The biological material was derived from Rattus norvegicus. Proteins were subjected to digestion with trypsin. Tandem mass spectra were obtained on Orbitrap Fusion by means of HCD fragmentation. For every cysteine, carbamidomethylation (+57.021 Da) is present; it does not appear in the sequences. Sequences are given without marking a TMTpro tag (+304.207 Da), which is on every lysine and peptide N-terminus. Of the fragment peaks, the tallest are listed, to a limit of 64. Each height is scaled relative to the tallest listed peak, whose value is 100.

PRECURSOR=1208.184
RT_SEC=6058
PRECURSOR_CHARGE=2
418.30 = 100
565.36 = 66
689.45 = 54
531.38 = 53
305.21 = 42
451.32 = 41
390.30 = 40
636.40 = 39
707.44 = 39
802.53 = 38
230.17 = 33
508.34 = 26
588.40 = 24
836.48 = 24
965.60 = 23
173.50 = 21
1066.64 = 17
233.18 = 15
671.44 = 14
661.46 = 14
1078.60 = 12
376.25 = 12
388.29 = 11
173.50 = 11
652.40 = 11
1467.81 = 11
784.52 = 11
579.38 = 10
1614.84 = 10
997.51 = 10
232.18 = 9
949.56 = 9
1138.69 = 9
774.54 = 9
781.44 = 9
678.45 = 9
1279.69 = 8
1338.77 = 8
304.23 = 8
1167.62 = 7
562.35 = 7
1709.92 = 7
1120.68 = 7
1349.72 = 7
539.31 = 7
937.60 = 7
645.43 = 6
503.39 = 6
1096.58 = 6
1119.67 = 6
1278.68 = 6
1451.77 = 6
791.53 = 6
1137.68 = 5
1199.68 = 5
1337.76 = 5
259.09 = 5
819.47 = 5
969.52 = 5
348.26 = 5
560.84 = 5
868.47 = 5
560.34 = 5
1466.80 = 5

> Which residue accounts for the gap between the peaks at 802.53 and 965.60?
Peak-to-peak difference 163.07; matches tyrosine (Y), residue mass 163.06.

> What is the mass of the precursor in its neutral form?
2414.353 Da [(m/z − 1.00728) × 2].

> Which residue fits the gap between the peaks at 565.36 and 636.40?
Peak-to-peak difference 71.04; matches alanine (A), residue mass 71.04.

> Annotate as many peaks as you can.
451.32 y1, 508.34 y2, 565.36 y3, 636.40 y4, 707.44 y5, 836.48 y6, 949.56 y7, 1078.60 y8, 1278.68 y10, 1349.72 y11, 418.30 b1, 531.38 b2, 588.40 b3, 689.45 b4, 802.53 b5, 965.60 b6, 1066.64 b7, 1137.68 b8, 1337.76 b10, 1466.80 b11, 671.44 b4-H2O, 784.52 b5-H2O, 1119.67 b8-H2O, 390.30 a1, 503.39 a2, 661.46 a4, 774.54 a5, 937.60 a6, 259.09 EE internal, 305.21 cleaved tag, 1120.68 b8-H2O M+1, 1279.69 y10 M+1, 1338.77 b10 M+1

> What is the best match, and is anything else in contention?
1) LLGTIYTAAEEIEAAGGK [99%]
Looks chimeric with: AYLESEVAISEELVQK [z=2] - 539.31 b2, 579.38 y2, 652.40 b3, 678.45 y3, 781.44 b4, 791.53 y4, 868.47 b5, 997.51 b6, 1096.58 b7, 1167.62 b8